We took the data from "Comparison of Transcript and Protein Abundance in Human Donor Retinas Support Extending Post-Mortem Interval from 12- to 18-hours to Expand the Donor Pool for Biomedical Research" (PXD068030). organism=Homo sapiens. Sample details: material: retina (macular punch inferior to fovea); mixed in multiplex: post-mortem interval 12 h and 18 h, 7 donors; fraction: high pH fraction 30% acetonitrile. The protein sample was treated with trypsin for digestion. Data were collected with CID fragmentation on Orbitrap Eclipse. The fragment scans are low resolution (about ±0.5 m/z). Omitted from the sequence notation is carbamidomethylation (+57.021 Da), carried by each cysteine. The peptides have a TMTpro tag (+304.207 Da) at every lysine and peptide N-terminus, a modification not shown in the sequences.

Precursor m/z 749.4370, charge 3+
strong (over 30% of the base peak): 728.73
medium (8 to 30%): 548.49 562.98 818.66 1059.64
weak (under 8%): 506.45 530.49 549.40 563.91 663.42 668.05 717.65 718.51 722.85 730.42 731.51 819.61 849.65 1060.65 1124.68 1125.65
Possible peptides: none found
Measured neutral mass: 2245.289 Da